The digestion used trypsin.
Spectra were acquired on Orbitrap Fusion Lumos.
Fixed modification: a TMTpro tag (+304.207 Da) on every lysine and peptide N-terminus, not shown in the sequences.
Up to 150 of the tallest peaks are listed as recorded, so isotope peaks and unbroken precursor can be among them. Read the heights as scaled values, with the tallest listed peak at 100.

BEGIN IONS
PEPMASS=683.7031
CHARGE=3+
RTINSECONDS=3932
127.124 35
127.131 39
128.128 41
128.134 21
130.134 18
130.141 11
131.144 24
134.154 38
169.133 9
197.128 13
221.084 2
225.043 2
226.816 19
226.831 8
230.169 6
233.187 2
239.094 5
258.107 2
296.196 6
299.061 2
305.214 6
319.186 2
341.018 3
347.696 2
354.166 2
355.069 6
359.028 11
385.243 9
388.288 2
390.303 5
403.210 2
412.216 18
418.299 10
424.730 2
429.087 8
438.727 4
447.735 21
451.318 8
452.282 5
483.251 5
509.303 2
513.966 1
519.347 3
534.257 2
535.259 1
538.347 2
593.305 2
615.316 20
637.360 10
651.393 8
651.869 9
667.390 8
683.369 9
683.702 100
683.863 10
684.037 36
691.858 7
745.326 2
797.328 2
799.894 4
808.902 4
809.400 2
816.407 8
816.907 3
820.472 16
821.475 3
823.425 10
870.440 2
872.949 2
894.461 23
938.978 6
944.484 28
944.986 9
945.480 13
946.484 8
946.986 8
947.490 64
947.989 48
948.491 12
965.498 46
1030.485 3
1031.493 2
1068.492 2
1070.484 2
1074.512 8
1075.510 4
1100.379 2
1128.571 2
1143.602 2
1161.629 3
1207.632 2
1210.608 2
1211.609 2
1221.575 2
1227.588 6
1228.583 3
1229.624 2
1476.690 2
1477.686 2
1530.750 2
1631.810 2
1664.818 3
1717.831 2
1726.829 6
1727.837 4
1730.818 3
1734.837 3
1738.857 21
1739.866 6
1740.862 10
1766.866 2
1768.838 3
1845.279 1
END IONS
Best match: ITSVDTPLGGDSEK and a sodium ion in place of a proton (+21.982 Da), position not fixed by the fragments (30%)
Precursor neutral mass: 2048.087 Da
Assigned peaks: 127.124: reporter, 127.131: reporter, 128.128: reporter, 128.134: reporter, 130.134: reporter, 130.141: reporter, 131.144: reporter, 134.154: reporter, 305.214: cleaved tag, 390.303: a1, 418.299: b1, 451.318: y1, 519.347: b2, 615.316: y9++, 667.390: y3, 683.702: precursor+++, 684.037: precursor+++ iso1, 816.407: y13++, 816.907: y13++ iso1, 820.472: b5, 821.475: b5 iso1, 1128.571: y8, 1229.624: y9, 1530.750: y12, 1631.810: y13